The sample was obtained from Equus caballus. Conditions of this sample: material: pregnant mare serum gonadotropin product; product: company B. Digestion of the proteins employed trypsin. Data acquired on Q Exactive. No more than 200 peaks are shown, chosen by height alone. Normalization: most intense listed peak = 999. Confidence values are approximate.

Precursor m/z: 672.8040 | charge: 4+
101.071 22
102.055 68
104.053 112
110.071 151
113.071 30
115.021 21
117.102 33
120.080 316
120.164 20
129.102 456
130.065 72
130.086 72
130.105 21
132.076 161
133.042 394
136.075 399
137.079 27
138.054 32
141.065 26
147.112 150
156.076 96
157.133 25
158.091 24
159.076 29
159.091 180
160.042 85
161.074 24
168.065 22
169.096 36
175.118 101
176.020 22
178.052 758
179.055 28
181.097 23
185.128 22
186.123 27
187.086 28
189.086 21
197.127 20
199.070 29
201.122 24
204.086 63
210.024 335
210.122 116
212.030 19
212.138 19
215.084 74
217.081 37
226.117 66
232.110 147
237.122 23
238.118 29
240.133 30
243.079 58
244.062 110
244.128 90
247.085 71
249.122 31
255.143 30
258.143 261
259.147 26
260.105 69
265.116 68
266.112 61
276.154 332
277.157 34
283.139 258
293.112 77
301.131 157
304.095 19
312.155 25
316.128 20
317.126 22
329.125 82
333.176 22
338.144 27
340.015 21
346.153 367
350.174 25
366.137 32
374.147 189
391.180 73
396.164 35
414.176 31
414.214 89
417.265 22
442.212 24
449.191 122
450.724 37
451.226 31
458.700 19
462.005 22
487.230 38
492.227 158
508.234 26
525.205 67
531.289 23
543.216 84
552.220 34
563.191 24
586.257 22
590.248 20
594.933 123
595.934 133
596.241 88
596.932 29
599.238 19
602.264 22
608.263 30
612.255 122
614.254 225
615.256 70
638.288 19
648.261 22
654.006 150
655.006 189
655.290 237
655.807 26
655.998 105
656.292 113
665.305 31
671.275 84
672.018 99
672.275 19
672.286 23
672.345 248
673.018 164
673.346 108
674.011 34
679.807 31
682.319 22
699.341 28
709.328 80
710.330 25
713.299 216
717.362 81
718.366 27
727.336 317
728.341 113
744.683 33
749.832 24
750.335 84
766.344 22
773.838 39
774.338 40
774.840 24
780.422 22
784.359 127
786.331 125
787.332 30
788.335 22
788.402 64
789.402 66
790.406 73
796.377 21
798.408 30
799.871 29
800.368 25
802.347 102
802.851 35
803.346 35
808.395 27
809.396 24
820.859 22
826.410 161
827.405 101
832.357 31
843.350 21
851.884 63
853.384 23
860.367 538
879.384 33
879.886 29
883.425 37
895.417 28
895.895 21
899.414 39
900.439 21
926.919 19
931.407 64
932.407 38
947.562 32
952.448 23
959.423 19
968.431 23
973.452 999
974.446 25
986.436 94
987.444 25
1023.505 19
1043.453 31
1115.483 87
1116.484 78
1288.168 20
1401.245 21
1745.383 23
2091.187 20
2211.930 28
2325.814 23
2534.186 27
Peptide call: EFHEAIVC[+57.0215]VGM[+57.0215]DKSEIMYTDEK
Estimated probability: 0.75
Other contenders: EFHEAIVC[+57.0215]VGMDK[+57.0215]SEIMYTDEK (0.10); none of these (0.15)
Too few site-determining ions to place the modification firmly.
Measured neutral mass: 2687.187 Da
What each peak is, taking the likeliest candidate: 102.06 a1+, 104.05 M immonium, 110.07 H immonium, 120.08 F immonium, 129.10 y1-H2O+, 130.09 y1-NH3+, 130.11 y1-H2O+ 13C, 133.04 C(cam) immonium, 136.08 Y immonium, 137.08 Y immonium 13C, 147.11 y1+, 187.09 y3-H2O++, 249.12 a2+, 258.14 y2-H2O+, 259.15 y2-H2O+ 13C, 276.15 y2+, 277.16 y2+ 13C, 317.13 internal C[+57.0215]VG, 338.14 internal HEA, 391.18 y3+, 396.16 b3-H2O+, 414.18 b3+, 451.23 internal HEAI, 492.23 y4+, 525.21 b4-H2O+, 543.22 b4+, 586.26 a5+, 596.24 b5-H2O+, 614.25 b5+, 615.26 b5+ 13C, 655.29 y5+, 656.29 y5+ 13C, 679.81 y11++, 699.34 a6+, 709.33 b6-H2O+, 710.33 b6-H2O+ 13C, 727.34 b6+, 728.34 b6+ 13C, 773.84 y12++, 774.34 y12++ 13C, 774.84 y12++ 13C2, 786.33 y6+, 787.33 y6+ 13C, 788.34 y6+ 13C2, 798.41 a7+, 802.35 y13++, 802.85 y13++ 13C, 803.35 y13++ 13C2, 808.40 b7-H2O+, 809.40 b7-H2O+ 13C, 826.41 b7+, 851.88 y14++, 899.41 y7+, 968.43 b8-H2O+, 986.44 b8+, 987.44 b8+ 13C, 1115.48 y9+, 1116.48 y9+ 13C